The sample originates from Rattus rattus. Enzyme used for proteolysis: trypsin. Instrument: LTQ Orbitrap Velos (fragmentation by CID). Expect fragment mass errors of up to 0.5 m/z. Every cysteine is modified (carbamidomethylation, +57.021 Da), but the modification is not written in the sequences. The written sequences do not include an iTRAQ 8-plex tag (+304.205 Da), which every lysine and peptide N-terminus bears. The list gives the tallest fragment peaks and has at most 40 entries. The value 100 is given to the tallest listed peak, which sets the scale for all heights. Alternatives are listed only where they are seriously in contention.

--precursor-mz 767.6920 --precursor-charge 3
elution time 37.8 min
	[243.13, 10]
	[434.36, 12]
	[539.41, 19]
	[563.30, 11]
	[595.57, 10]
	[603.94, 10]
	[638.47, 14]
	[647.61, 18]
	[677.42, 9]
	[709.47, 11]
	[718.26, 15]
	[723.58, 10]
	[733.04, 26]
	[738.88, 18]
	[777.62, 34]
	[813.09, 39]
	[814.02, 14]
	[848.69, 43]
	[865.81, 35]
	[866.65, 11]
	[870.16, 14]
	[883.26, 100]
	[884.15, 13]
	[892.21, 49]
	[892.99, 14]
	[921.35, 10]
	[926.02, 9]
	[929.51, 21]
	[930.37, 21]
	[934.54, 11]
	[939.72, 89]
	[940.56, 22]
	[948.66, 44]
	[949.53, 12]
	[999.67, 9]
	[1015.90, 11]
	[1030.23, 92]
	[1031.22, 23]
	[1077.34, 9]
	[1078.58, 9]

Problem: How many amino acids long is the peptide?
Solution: Its length is 17 residues.

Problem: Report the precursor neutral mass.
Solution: Neutral mass = 3 × (m/z − 1.00728) = 2300.054 Da.

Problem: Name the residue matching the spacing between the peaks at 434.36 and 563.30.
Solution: Subtraction gives 128.94, which matches the residue mass of glutamate (E) (129.04).

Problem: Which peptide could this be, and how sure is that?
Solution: EENRDEESPYAASLYHS
P(correct): 99%

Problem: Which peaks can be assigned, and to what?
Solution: 243.13 (y2+); 434.36 (b1+); 539.41 (b6++ or y10-H2O++); 563.30 (b2+); 603.94 (b7++ or y11-H2O++); 638.47 (b8-H2O++); 647.61 (b8++); 733.04 (b16+++); 777.62 (b10++); 813.09 (y14++ or b11++); 848.69 (b12++); 870.16 (y15++); 892.21 (b13++); 930.37 (b5-H2O+); 934.54 (y16++); 939.72 (b14-H2O++); 948.66 (b14++ or b5+); 1030.23 (b15++); 1077.34 (b6+)

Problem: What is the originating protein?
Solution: LysM and putative peptidoglycan-binding domain-containing protein 2 (Lysmd2, A0A8J8XSR6, Rattus norvegicus), residues 332 to 348.

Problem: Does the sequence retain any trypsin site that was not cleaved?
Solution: No cut occurred after R4, so the count is 1.

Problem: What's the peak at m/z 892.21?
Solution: It is b13++ at m/z 892.21: the first 13 residues (EENRDEESPYAAS), charge 2+.